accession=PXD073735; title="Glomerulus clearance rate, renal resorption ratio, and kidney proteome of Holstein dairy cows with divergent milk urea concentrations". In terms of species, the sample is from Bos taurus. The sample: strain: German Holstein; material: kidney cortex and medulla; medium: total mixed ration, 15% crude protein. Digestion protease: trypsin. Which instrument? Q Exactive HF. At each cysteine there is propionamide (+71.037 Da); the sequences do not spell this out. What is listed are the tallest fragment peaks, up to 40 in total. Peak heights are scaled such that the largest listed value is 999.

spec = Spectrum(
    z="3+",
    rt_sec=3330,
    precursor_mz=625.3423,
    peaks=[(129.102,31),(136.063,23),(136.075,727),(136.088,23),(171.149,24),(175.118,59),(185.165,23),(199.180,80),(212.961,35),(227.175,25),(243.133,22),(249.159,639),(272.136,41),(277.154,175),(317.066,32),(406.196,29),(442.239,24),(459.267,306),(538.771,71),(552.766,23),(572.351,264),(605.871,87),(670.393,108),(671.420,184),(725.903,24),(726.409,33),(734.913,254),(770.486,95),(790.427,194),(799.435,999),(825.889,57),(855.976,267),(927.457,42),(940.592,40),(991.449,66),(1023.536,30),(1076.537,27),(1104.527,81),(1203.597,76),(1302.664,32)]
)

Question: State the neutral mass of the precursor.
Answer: Evaluating 3 × (m/z − 1.00728) gives 1873.005 Da.

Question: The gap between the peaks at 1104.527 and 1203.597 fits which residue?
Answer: The residue mass of valine (V) is 99.068, which matches the gap of 99.070.

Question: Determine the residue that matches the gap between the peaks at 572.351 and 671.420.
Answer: Observed difference: 99.069. Matching residue: valine (V). Residue mass: 99.068.

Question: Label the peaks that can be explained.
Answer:
- 136.075: immonium Y
- 175.118: y1+
- 243.133: int(LE)
- 249.159: a2+
- 272.136: y2-NH3+
- 277.154: b2+
- 406.196: b3+
- 442.239: y4-NH3+
- 459.267: y4+
- 552.766: b9++
- 572.351: y5+
- 605.871: y11++
- 670.393: y12++
- 671.420: y6+
- 725.903: y13-H2O++
- 726.409: y13-H2O++ M+1
- 734.913: y13++
- 770.486: y7+
- 790.427: y14-H2O++
- 799.435: y14++
- 855.976: y15++
- 940.592: y9+
- 991.449: b8+
- 1076.537: a9+
- 1104.527: b9+
- 1203.597: b10+
- 1302.664: b11+

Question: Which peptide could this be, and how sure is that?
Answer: YLEEENRGIVVLGINR, almost certain

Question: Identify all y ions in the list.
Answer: y1, y4, y5, y6, y7, y9, y11, y12, y13, y14 and y15.